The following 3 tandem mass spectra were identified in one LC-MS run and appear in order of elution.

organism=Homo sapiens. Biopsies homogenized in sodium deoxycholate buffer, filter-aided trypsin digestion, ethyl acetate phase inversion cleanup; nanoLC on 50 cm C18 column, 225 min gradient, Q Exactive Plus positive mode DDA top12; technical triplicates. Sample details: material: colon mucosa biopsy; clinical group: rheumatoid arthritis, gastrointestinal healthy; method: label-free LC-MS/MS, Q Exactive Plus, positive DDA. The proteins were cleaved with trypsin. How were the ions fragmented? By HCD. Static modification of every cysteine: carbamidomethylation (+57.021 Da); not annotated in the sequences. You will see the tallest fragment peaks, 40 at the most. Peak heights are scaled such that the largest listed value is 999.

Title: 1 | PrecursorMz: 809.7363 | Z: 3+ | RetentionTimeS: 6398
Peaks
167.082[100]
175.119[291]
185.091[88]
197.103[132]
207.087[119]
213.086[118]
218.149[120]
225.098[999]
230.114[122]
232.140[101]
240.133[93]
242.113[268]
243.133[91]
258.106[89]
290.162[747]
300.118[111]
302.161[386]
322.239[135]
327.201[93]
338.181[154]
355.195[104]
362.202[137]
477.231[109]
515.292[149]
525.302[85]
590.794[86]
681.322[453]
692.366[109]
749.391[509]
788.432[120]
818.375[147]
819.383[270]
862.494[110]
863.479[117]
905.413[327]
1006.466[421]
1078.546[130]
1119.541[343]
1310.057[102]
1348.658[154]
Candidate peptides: {"HSLPSGLGLSETQITSHGFDNTK at M+1": "90%"}
Annotated peaks:
ion	m/z
internal-PS-H2O	167.08
internal-PS	185.09
a2	197.10
b2-H2O	207.09
b2	225.10
y4-H2O^2	230.11
internal-PSG	242.11
b3	338.18
internal-LPSG	355.20
y3	362.20
y4	477.23
internal-PSGLGL	525.30
y6	681.32
b7	692.37
b8	749.39
y7	818.38
y7+i	819.38
b9	862.49
y8	905.41
y9	1006.47
b11	1078.55
y10	1119.54
y12	1348.66

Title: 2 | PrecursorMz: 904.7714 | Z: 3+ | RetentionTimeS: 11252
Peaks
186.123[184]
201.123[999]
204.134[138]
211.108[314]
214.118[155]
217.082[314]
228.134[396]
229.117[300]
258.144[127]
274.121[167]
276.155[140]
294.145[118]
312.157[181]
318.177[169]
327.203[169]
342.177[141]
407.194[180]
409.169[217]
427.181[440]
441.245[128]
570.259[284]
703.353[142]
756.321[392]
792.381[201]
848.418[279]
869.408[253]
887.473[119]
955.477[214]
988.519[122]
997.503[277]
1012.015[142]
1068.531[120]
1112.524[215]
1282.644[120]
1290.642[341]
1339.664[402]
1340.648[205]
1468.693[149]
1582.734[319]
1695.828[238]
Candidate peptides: {"EVTDMNLNVINEGGIDKLGEYMEK at M+1": "90%"}
Annotated peaks:
ion	m/z
internal-NV-CO	186.12
a2	201.12
b2-H2O	211.11
internal-NV	214.12
internal-TD	217.08
internal-NL	228.13
b2	229.12
y2-H2O	258.14
y2	276.16
b3-H2O	312.16
internal-LNV	327.20
internal-NLN	342.18
y3	407.19
b4-H2O	427.18
internal-NLNV	441.25
y4	570.26
y6	756.32
y15^2	848.42
y7	869.41
y8	997.50
y19^2	1068.53
y9	1112.52
y11	1282.64
y12	1339.66
y13	1468.69
y14	1582.73
y15	1695.83

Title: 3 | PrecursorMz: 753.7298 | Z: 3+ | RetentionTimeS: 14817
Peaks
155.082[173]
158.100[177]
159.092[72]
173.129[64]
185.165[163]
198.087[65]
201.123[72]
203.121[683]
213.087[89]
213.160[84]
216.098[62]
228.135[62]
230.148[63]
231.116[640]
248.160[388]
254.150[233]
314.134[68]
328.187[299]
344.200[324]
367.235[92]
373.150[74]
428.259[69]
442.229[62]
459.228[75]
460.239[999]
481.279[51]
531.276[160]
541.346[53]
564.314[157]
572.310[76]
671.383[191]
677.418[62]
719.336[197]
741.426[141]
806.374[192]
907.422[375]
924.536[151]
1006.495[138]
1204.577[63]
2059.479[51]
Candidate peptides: {"MVLVDLPGVINTVTSGMAPDTK at M+1": "85%"}
Annotated peaks:
ion	m/z
internal-PG	155.08
internal-TV-CO	173.13
internal-VL-CO	185.17
internal-NT-H2O	198.09
internal-TV	201.12
a2	203.12
internal-PD	213.09
internal-VL	213.16
internal-NT	216.10
internal-IN	228.14
y2-H2O	230.15
b2	231.12
y2	248.16
internal-PGV	254.15
internal-PDT	314.13
internal-LVD	328.19
b3	344.20
internal-LPGV	367.24
y4-H2O	442.23
y4	460.24
internal-PGVIN	481.28
y5	531.28
b6	671.38
y7	719.34
y8	806.37
y9	907.42
b9	924.54
y10	1006.50